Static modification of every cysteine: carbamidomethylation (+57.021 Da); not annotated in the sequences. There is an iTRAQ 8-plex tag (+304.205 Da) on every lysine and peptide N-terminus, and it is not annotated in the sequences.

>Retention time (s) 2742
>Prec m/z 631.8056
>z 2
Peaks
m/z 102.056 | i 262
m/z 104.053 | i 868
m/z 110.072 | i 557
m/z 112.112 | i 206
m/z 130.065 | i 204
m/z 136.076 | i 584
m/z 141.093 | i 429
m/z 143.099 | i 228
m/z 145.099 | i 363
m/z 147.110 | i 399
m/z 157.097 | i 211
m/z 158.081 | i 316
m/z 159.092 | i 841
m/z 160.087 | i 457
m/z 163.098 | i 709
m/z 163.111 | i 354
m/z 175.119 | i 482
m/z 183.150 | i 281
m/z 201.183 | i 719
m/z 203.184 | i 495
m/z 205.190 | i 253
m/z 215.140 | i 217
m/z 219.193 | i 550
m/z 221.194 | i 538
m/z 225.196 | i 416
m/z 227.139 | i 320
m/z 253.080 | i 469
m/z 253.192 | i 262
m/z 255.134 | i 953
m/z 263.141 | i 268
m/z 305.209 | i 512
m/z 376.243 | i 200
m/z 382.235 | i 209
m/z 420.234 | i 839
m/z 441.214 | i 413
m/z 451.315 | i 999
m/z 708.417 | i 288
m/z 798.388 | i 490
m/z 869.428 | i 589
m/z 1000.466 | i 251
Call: TYNDAMML (tentative)
Precursor neutral mass: 1261.597 Da
Assignments: Imm-M (104.053), Imm-Y (136.076), y2 (263.141), b4 (798.388), b5 (869.428), b6 (1000.466)

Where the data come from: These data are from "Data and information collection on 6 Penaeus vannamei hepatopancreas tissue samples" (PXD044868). Organism: Penaeus vannamei. Sample details: material: hepatopancreas; treatment: white spot syndrome virus infection; time: 12 h post infection. Proteins were digested with trypsin. The mass spectrometer was Q Exactive HF.